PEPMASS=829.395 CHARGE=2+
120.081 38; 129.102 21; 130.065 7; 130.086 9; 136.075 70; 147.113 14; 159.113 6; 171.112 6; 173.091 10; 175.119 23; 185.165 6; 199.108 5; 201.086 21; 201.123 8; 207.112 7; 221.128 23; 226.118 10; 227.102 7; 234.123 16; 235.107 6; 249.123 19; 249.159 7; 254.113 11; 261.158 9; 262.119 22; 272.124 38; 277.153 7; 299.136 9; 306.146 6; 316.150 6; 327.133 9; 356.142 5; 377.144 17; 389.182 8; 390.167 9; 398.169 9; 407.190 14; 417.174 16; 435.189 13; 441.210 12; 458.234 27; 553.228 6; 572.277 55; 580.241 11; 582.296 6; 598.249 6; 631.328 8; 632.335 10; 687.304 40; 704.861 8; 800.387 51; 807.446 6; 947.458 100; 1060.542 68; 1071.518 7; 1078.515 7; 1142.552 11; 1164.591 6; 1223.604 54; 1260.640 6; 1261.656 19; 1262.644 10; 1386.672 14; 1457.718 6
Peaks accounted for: 120.08 (imm. F); 136.08 (imm. Y); 173.09 (a2); 175.12 (y1); 201.09 (b2); 207.11 (int(AY-CO)); 235.11 (int(AY)); 249.16 (int(YL-CO)); 254.11 (b3-H2O); 261.16 (int(LF)); 272.12 (b3); 277.15 (int(YL)); 299.14 (int(YY-CO)); 306.15 (int(AAY)); 327.13 (int(YY)); 398.17 (int(AYY)); 407.19 (a4); 417.17 (b4-H2O); 435.19 (b4); 441.21 (y4-NH3); 458.23 (y4); 572.28 (y5); 580.24 (b5-H2O); 598.25 (b5); 687.30 (y6); 800.39 (y7); 947.46 (y8); 1060.54 (y9); 1223.60 (y10); 1386.67 (y11)
Interpretation: EAAYYLFLDNPGER
Confidence: almost certain
Intensity explained: 69%
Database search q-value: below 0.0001
Protein: Uncharacterized protein (A0A7M7LJE6)
Position in protein: 739-752
Taxon: Nasonia vitripennis
Neutral mass: 1656.775 Da
Residues the ladder does not order: E1-A2, P11-E13

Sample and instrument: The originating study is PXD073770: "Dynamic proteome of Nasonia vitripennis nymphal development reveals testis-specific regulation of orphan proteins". This one is from Nasonia vitripennis. The proteins were cleaved with trypsin. The instrument in this experiment was Q Exactive HF.